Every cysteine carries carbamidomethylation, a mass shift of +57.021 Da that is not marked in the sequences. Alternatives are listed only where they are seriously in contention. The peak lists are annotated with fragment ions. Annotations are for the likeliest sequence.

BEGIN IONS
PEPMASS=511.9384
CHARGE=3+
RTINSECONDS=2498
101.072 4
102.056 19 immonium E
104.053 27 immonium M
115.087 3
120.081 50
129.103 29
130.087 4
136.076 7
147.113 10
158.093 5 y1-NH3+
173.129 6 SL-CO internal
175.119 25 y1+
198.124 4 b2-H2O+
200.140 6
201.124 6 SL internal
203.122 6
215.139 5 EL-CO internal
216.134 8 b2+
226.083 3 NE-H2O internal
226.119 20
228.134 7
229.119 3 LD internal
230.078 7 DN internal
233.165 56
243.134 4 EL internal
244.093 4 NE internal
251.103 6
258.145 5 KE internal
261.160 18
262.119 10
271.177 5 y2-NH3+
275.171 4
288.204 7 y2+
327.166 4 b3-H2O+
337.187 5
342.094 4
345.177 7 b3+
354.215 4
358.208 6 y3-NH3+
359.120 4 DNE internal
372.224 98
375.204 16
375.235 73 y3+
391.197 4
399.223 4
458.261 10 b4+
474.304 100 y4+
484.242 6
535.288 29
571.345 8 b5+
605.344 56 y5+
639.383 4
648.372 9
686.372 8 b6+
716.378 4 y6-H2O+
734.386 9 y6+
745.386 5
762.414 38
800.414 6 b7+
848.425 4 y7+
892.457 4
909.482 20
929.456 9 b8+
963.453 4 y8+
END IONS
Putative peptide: SKELLDNEMVSLR
Probability correct: 99%
PTMs: none
Chemical formula: C64H112N18O23S
Theoretical neutral mass: 1532.7868 Da
Error: +4.3 ppm
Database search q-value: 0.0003
Source protein: Major antigen-like (LOC116302485, A0A6P8ILG1)
Protein positions: 2065-2077
Peptide ends: one end was not made by the enzyme
Residues whose order the peaks leave open: S1-K2

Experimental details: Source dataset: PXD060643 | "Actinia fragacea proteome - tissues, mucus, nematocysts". Origin (species): Actinia fragacea. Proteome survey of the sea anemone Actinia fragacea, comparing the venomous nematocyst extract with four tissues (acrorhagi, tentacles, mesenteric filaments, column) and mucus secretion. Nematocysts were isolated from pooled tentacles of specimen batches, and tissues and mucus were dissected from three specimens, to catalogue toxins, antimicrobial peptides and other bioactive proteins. Sample conditions: extract: SDT buffer protein extract, trypsin digest. The peptides result from digestion with trypsin. Run on Q Exactive HF, fragmented with HCD.